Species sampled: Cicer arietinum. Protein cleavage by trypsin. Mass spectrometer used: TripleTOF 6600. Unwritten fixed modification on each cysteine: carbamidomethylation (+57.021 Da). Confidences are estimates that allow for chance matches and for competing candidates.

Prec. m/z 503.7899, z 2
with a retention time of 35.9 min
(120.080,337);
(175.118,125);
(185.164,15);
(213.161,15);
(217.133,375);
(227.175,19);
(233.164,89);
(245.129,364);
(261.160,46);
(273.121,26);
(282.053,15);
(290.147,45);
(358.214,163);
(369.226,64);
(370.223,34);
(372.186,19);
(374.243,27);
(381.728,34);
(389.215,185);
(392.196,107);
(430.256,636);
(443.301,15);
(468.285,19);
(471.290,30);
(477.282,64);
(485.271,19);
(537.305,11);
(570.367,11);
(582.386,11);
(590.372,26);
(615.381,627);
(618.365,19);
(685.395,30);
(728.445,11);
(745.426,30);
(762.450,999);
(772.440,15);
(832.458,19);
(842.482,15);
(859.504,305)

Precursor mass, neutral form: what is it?
Applying (m/z − 1.00728) × 2 yields 1005.565 Da.

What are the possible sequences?
FPFLLVDR
Match confidence: almost certain, 99%

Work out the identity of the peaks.
ion	m/z
y6	762.450
y7^2+	430.256
y5	615.381
a2	217.133
b2	245.129
F immonium	120.080
y7	859.504
y3	389.215
int PFL	358.214
y1	175.118
b3	392.196
int FL-CO	233.164
int FL	261.160
y2	290.147
y6^2+	381.728
int PFLLVD	685.395
y6-NH3	745.426
int FLL	374.243
y2-NH3	273.121
a5	590.372
int LL	227.175
y3-NH3	372.186
y4-NH3	485.271
b5	618.365
b7	832.458
int LV-CO	185.164
int LV	213.161
y7-NH3	842.482
int PFLLV	570.367

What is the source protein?
3-hydroxyacyl-[acyl-carrier-protein] dehydratase (LOC101491266, A0A1S3EAJ0), residues 85 to 92; it is shared, with other genes numbering 1.

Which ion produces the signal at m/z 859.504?
The peak at m/z 859.504 is assigned to y7, which represents the last 7 residues (PFLLVDR), charge 1+.

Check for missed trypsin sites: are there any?
No, none.

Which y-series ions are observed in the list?
y1, y2, y3, y5, y6 and y7.